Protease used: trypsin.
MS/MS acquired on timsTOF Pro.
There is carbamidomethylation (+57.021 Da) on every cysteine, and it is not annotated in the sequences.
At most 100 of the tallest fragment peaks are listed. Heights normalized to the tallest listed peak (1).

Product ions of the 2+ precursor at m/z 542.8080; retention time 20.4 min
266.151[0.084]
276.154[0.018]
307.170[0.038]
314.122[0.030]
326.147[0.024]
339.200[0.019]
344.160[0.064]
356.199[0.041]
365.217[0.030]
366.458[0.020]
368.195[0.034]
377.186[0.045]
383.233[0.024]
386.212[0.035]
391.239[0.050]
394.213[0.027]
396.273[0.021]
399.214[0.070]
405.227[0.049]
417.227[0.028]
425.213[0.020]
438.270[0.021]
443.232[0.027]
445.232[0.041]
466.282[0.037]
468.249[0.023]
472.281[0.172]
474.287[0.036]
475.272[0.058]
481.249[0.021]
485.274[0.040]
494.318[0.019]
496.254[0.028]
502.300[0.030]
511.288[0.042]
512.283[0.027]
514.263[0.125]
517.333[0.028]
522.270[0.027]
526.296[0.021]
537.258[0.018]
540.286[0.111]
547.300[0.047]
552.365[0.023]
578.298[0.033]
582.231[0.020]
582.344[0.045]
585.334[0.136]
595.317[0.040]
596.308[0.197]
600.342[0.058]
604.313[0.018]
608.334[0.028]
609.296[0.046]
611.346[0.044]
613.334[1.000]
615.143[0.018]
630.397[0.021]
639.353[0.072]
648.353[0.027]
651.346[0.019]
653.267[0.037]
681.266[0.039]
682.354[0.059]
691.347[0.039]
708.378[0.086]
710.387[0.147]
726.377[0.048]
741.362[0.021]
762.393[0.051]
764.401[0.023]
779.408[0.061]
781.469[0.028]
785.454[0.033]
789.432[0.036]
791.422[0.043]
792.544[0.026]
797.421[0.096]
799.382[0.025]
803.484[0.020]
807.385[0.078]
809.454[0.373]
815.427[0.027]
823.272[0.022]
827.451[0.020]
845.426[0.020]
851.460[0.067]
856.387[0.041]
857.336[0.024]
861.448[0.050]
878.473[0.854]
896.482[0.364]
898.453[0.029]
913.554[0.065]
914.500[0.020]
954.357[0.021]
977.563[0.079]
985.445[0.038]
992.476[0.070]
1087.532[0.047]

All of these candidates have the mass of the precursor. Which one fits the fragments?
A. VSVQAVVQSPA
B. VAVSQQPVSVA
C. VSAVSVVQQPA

Answer B: VAVSQQPVSVA. Totals of matched b and y ions: 2 for A, 10 for B and 2 for C.

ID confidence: very strong
Interpreted peaks:
y3 +SVA	276.154
y5 +PV	472.281
y6 +Q	600.342
y8 +SQ	815.427
y9 +V	914.500
b5	485.274
b6 +Q	613.334
b7 +P	710.387
b8 +V	809.454
b9 +S	896.482
y8-H2O	797.421
b4-H2O	339.200
b5-NH3	468.249
b6-H2O	595.317
b6-NH3	596.308
b9-H2O	878.473
a6	585.334
int. SQQ-H2O	326.147
int. SQQ	344.160
int. PVSV	383.233